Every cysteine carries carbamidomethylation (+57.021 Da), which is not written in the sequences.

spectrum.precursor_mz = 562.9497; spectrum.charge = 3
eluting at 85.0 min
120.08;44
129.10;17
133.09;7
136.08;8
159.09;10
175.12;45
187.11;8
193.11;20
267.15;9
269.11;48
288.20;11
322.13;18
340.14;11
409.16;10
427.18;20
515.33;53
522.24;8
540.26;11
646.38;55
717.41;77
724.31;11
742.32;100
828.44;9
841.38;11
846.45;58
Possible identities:
#1 HMASLSDVEAMNLLR (0.99)
Modifications: none; Molecular formula: C70H119N21O23S2; Monoisotopic mass: 1685.8229 Da; Precursor error: +2.6 ppm; Explained intensity: 82%; Cleavages seen: 11 of 14; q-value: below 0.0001; Source protein: Rhoptry neck protein RON3 (BN1205_064400, V4YW47); Location: 1383-1397; Species: Toxoplasma gondii; Measured neutral mass: 1685.827 Da; Order not shown by the fragments: H1-M2, S6-D7, N12-L13
Assignments:
* 175.12 = y1
* 288.20 = y2
* 515.33 = y4
* 646.38 = y5
* 717.41 = y6
* 846.45 = y7
* 269.11 = b2
* 340.14 = b3
* 427.18 = b4
* 540.26 = b5
* 742.32 = b7
* 841.38 = b8
* 828.44 = y7-H2O
* 322.13 = b3-H2O
* 409.16 = b4-H2O
* 522.24 = b5-H2O
* 724.31 = b7-H2O

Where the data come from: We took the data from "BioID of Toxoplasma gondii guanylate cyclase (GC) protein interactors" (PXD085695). This one is from Toxoplasma gondii RH. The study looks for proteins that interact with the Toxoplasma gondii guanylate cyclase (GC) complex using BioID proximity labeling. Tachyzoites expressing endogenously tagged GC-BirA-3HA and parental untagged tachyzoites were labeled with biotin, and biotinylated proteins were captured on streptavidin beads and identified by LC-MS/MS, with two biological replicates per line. The sample: strain: RH; material: tachyzoites (purified from human foreskin fibroblasts); treatment: biotin 160 µM; time: 18 h; medium: D10 medium on human foreskin fibroblasts; extract: streptavidin pull-down of biotinylated proteins, on-bead trypsin digest. For digestion, trypsin was used. Tandem mass spectra were obtained on Q Exactive.